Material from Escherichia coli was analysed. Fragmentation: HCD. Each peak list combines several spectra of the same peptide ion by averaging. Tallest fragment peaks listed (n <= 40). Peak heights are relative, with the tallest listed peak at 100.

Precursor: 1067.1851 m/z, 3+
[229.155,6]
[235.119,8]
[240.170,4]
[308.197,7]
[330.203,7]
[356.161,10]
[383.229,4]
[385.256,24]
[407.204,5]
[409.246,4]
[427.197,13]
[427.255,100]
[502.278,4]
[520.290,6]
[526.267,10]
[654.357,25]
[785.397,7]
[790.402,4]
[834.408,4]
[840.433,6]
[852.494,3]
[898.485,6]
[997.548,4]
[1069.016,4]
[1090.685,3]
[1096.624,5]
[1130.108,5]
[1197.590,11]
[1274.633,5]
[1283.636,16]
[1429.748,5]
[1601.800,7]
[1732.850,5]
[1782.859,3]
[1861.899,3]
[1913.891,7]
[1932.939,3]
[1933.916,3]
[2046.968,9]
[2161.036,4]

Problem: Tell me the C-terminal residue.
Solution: R (arginine).

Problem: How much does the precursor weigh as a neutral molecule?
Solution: The neutral mass is 3198.533 Da, from (m/z − 1.00728) × 3.

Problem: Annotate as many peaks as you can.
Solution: 385.256 -> y3, 407.204 -> ATPH internal, 427.255 -> DVVL internal, 654.357 -> y6, 785.397 -> y7, 898.485 -> y8, 997.548 -> y9, 1096.624 -> y10, 1197.590 -> y22 2+, 1274.633 -> y24-H2O 2+, 1283.636 -> y24 2+, 1429.748 -> y13, 1601.800 -> y15, 1732.850 -> y16, 1861.899 -> y17, 1932.939 -> y18, 1933.916 -> y18 isotope, 2046.968 -> y19

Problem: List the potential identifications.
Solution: KDKMMATPHINAEMGDFADVVLMPGDPLR
Match confidence: 0.99

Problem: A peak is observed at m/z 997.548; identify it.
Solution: m/z 997.548 corresponds to y9, i.e. the last 9 residues (VLMPGDPLR), charge 1+.

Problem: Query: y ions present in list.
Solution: y3, y6, y7, y8, y9, y10, y13, y15, y16, y17, y18, y19, y22 and y24.